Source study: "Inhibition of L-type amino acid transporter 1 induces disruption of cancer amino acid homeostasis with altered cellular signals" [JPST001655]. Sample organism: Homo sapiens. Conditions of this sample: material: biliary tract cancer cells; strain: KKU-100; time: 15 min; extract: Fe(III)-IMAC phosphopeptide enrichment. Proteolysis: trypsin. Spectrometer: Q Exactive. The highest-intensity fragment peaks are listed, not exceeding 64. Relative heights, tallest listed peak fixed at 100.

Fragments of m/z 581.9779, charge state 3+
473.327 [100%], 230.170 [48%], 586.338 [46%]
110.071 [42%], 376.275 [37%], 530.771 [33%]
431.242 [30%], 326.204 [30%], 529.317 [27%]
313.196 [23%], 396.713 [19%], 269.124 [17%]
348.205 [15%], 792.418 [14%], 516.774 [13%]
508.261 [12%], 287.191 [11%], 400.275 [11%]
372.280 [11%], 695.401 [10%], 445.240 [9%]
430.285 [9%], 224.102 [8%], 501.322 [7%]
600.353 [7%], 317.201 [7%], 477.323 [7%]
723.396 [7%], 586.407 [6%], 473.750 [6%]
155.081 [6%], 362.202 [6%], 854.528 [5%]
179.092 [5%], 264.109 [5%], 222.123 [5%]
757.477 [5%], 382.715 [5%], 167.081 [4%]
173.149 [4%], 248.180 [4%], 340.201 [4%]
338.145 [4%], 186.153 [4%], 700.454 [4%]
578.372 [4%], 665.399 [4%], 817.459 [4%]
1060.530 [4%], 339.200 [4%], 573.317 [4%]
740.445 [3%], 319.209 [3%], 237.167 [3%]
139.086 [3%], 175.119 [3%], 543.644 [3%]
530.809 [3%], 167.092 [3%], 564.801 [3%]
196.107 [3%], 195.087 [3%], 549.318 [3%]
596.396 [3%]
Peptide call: [TMT6plex]-GIEGHS[Phospho]PGNLPK[TMT6plex]
Chance of being right: 99%
Modifications: a TMT 6/10/11-plex tag on the N-terminus, phosphorylation on S6 and a TMT 6/10/11-plex tag on K12
Precursor mass error: -0.2 ppm
Matched intensity: 68%
Bonds covered: 11 of 11
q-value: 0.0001
From protein: Zinc finger C2HC domain-containing protein 1A (ZC2HC1A, Q96GY0)
Position in protein: 287-298
Protein's organism: Homo sapiens
Precursor neutral mass: 1742.912 Da
Identified fragments: immonium H = 110.07, internal PG = 155.08, internal GH-CO = 167.09, internal GH = 195.09, intact tag = 230.17, y2²⁺ = 237.17, internal PGN = 269.12, b1 = 287.19, b5²⁺ = 362.20, a2 = 372.28, y1 = 376.28, b6-H3PO4²⁺ = 396.71, b2 = 400.28, b7-H3PO4²⁺ = 445.24, y2 = 473.33, b8-H3PO4²⁺ = 473.75, a3 = 501.32, b3 = 529.32, b9-H3PO4²⁺ = 530.77, y8-H3PO4²⁺ = 530.81, precursor-H3PO4³⁺ = 549.32, b4 = 586.34, y3 = 586.41, a5 = 695.40, y4 = 700.45, b5 = 723.40, y5-NH3 = 740.45, y5 = 757.48, b6-H3PO4 = 792.42, y6 = 854.53, b9-H3PO4 = 1060.53